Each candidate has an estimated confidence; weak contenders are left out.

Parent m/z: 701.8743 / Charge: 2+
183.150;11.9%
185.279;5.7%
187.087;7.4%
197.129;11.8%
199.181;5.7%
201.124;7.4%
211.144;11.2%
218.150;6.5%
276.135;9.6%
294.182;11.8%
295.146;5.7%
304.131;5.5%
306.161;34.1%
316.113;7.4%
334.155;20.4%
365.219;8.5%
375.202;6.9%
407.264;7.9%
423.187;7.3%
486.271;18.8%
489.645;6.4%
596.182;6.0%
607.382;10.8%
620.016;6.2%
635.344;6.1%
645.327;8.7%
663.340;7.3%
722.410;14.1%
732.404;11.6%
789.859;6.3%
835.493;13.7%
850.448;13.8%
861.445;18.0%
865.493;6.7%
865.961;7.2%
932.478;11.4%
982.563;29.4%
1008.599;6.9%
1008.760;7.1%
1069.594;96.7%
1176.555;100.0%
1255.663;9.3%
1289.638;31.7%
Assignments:
  294.182 y2
  407.264 y3
  607.382 y5
  722.410 y6
  835.493 y7
  982.563 y8
  1069.594 y9
  1255.663 y10
  334.155 b2
  306.161 a2
Likeliest peptide: FWSFLDSLIFK
Estimated confidence: 0.99
Also possible: nothing close
Modified residues: none
Formula: C72H99N13O16
Calculated monoisotopic mass: 1401.7333 Da
Error: +0.6 ppm
Intensity explained: 38%
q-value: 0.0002

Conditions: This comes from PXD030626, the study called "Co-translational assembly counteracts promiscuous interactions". Sample species: Saccharomyces cerevisiae. Experimental condition: material: affinity pull-down eluate. The protease here was trypsin. For these measurements the instrument was Orbitrap Fusion Lumos. Fragment peaks have been charge-reduced to 1+ wherever their charge could be determined.